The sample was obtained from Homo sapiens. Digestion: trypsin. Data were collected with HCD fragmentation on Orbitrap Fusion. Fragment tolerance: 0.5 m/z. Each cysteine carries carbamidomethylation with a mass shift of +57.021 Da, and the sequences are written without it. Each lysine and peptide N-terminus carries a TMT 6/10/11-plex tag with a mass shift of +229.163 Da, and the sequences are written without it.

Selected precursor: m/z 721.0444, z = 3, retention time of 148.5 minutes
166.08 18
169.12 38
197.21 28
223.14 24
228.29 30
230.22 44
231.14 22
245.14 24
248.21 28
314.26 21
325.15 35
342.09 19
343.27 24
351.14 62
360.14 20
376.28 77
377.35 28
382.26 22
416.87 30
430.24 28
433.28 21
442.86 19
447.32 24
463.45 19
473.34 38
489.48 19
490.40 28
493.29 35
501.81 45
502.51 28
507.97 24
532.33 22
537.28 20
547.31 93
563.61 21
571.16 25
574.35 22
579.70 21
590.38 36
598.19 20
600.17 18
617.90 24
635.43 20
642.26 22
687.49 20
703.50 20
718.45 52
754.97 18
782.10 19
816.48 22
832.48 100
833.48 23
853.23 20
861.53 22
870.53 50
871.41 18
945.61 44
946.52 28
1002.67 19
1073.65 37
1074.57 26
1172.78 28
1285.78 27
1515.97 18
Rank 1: LSCQNLGAVLDDVPVQGF (99%)
Protein match: Protein RRP5 homolog (PDCD11, Q14690)
Protein's organism: Homo sapiens
Neutral mass: 2160.111 Da
Specificity: one end was not made by the enzyme
Order taken from the database: S2-C3, P14-V15
Peak labels: 166.08 (y1), 223.14 (y2), 351.14 (y3), 547.31 (y5), 343.27 (b1), 590.38 (b3), 718.45 (b4), 832.48 (b5), 416.87 (b5^2), 945.61 (b6), 473.34 (b6^2), 1002.67 (b7), 501.81 (b7^2), 1073.65 (b8), 1172.78 (b9), 1285.78 (b10), 1515.97 (b12), 433.28 (y4-NH3), 833.48 (b5 isotope), 946.52 (b6 isotope), 1074.57 (b8 isotope)